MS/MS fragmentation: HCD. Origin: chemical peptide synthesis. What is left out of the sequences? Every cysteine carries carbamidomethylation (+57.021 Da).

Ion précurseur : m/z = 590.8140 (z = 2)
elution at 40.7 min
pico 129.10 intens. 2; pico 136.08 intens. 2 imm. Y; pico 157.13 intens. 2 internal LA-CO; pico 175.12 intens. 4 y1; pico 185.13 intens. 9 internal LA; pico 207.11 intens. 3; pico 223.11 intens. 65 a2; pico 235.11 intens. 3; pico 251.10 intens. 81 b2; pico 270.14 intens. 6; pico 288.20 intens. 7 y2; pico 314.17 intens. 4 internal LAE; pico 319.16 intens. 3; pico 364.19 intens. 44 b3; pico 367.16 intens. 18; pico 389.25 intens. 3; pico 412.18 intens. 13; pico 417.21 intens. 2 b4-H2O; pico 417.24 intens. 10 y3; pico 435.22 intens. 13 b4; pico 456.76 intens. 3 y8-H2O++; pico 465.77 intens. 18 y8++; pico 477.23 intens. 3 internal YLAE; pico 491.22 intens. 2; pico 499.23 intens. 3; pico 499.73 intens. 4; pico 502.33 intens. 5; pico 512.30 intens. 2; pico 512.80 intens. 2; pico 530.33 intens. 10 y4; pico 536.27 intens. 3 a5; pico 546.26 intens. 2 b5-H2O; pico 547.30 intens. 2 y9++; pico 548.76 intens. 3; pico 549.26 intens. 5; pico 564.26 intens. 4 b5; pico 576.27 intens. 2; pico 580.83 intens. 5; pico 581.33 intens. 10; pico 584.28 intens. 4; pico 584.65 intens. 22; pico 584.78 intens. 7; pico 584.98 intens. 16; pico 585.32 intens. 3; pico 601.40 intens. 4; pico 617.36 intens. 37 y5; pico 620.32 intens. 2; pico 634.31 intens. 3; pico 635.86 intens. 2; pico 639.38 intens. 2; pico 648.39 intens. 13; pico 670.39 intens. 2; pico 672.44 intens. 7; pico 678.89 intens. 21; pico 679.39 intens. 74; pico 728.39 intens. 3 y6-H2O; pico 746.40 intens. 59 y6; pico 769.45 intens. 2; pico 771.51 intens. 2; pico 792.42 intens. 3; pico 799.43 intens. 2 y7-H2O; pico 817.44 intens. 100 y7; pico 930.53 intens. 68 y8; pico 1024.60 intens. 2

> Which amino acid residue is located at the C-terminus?
Arginine [R].

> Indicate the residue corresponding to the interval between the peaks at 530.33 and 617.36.
Observed difference: 87.03. Matching residue: serine (S). Residue mass: 87.03.

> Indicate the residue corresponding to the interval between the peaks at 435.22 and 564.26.
The residue matching the gap of 129.04 is glutamate (E), residue mass 129.04.

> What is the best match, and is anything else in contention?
{"SYLAESLELR": "99%"}

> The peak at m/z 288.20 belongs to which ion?
The ion y2 accounts for m/z 288.20: the last 2 residues (LR), charge 1+.

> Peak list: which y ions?
y1, y2, y3, y4, y5, y6, y7, y8 and y9.